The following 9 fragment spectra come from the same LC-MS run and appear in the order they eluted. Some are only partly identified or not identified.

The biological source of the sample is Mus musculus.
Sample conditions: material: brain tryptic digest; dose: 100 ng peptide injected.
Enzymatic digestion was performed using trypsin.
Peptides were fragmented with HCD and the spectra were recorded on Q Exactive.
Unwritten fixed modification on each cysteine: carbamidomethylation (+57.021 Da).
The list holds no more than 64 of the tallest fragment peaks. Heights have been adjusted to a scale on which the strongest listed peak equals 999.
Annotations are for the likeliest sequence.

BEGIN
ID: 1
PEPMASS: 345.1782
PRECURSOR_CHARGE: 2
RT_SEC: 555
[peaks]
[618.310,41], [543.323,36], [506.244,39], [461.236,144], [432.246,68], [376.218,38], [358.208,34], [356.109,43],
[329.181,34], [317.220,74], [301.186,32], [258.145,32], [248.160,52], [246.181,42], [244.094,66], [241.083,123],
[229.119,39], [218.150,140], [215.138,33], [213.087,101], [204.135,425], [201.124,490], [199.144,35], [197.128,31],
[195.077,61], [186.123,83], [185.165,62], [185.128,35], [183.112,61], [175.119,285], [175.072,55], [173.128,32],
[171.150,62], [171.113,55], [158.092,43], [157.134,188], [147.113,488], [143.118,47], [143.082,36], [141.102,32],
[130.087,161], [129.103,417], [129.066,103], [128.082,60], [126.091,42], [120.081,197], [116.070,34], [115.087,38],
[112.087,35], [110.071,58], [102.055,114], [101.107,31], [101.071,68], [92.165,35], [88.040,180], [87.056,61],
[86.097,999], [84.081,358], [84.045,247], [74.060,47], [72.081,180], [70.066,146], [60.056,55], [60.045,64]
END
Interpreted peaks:
immonium K-NH3	84.08
immonium L/I	86.10
immonium D	88.04
a2	101.07
immonium K	101.11
b2	129.07
y1-H2O	129.10
y1-NH3	130.09
y1	147.11
y2-NH3	201.12
y2	218.15
b3	244.09
y6	618.31
Peptide call: AGDIDAK (uncertain, 60%)

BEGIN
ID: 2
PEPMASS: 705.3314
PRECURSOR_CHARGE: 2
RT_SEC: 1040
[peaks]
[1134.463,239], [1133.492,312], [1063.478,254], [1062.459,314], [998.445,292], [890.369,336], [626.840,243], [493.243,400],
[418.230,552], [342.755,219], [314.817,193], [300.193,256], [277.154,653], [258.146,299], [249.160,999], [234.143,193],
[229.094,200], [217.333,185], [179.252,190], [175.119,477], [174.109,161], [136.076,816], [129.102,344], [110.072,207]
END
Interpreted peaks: -
Peptide call: no confident match

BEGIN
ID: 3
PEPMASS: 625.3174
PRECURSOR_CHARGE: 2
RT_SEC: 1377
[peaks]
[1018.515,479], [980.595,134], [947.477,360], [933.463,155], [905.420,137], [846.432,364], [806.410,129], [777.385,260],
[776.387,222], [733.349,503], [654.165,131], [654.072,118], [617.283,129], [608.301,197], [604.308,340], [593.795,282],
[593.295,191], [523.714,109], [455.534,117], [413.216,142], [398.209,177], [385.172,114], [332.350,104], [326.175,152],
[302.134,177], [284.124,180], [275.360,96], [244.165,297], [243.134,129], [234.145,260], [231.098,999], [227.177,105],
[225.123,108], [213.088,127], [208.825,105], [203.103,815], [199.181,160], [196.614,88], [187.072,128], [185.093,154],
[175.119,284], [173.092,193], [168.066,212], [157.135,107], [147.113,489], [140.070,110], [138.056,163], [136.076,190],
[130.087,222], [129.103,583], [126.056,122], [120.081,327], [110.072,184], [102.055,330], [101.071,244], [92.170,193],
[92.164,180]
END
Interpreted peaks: -
Peptide call: unidentified

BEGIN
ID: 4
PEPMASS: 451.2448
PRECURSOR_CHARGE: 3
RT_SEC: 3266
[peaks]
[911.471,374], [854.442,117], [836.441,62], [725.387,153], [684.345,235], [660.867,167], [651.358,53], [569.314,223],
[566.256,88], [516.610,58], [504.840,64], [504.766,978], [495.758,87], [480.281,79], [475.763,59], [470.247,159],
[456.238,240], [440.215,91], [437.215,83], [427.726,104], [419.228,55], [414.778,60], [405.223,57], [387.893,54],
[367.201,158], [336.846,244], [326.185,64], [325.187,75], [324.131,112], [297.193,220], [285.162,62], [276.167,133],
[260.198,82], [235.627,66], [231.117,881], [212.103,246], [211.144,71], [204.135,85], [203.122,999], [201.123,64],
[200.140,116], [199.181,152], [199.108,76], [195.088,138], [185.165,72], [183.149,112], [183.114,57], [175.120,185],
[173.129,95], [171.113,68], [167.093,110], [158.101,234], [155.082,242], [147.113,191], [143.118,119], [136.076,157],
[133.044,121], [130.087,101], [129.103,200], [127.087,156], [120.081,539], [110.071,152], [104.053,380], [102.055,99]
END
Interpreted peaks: -
Peptide call: unknown

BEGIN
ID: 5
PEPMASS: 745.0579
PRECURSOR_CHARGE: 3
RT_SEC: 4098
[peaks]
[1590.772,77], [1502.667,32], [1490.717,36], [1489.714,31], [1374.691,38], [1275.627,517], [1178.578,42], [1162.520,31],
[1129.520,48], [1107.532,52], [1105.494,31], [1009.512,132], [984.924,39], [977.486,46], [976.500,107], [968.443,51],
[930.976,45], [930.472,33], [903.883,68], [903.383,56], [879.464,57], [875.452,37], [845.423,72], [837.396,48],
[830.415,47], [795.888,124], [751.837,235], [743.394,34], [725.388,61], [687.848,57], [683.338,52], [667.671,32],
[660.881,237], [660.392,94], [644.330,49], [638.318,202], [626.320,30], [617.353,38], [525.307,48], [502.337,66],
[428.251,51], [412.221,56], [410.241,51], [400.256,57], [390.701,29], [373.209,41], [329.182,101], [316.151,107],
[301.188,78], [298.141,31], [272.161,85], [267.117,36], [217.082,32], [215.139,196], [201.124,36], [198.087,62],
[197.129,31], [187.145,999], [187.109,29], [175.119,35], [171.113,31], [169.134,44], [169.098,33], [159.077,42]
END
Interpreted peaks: -
Peptide call: no peptide assigned

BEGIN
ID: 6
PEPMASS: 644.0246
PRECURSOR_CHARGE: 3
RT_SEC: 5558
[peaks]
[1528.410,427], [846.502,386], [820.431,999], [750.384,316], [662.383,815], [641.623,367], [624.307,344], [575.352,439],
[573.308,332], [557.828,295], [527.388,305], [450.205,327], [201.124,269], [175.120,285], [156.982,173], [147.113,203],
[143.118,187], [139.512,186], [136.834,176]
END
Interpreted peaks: -
Peptide call: unknown

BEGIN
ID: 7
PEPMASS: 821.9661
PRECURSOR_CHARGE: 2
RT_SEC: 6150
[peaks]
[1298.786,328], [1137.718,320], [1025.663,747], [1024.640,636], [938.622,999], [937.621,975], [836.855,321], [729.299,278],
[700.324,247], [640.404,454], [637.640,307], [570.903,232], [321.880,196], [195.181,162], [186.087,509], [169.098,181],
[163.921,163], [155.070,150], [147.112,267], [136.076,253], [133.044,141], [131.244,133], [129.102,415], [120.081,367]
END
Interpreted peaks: -
Peptide call: unknown

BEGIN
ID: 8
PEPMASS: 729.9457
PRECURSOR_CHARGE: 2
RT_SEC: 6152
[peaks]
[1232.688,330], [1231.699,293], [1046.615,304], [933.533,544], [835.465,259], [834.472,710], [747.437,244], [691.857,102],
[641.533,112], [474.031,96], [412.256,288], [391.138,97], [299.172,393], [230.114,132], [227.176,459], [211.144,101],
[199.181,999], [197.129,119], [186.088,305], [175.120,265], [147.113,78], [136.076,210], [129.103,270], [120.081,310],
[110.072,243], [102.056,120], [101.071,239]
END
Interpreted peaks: -
Peptide call: no reliable match

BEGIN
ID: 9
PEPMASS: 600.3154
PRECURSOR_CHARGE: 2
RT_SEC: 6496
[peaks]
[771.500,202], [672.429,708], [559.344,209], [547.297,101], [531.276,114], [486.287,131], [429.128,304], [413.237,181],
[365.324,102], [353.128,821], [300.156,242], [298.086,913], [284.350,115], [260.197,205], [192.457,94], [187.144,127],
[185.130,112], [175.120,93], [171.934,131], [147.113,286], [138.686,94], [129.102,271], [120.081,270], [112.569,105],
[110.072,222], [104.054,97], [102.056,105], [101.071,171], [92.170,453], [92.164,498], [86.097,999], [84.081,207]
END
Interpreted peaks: -
Peptide call: no reliable match